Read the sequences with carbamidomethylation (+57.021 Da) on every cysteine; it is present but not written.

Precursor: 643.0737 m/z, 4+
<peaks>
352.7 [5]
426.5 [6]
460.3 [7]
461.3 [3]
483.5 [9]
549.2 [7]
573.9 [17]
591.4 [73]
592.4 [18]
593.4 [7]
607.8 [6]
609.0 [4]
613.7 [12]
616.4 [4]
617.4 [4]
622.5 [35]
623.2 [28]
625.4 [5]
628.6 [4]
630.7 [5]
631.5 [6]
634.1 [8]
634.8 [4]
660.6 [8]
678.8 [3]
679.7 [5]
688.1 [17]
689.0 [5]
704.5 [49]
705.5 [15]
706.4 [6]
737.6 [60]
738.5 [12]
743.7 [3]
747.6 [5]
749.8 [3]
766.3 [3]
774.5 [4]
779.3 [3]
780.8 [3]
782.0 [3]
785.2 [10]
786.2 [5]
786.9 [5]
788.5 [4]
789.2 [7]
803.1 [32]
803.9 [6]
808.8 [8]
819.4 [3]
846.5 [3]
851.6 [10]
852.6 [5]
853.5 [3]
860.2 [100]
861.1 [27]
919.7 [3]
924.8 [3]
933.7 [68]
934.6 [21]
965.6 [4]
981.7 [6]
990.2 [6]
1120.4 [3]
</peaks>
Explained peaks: 460.3 = y4; 591.4 = y5; 704.5 = y6; 851.6 = y7; 965.6 = y8; 483.5 = y8(2+); 631.5 = b11(2+); 688.1 = b12(2+); 737.6 = b13(2+); 803.1 = b14(2+); 860.2 = b15(2+); 573.9 = b15(3+); 933.7 = b16(2+); 990.2 = b17(2+); 660.6 = b17(3+); 785.2 = b20(3+); 808.8 = b21(3+); 622.5 = b11-H2O(2+); 461.3 = y4 13C; 592.4 = y5 13C; 852.6 = y7 13C
Ranked matches:
* NDLMNHVAHQTIVMNFIMELAK | 0.99
Chemical formula: C112H181N31O32S3; Calculated monoisotopic mass: 2568.2651 Da; Error: +0.2 ppm; Explained intensity: 66%; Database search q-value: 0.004; Neutral mass: 2568.266 Da; Order not shown by the fragments: N1-T11, E19-L20

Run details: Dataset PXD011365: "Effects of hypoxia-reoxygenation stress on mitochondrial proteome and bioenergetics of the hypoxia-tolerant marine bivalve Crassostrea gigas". This one is from Magallana gigas. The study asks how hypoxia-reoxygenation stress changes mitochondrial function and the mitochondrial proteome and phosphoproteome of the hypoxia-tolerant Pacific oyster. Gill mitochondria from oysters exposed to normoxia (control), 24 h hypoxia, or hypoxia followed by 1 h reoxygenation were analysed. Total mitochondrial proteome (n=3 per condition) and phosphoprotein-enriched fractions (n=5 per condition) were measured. Sample details: material: gill mitochondria; extract: phosphoprotein-enriched mitochondrial proteins. Digestion was done with trypsin. Fragments were measured at unit resolution, so match them within 0.5 m/z.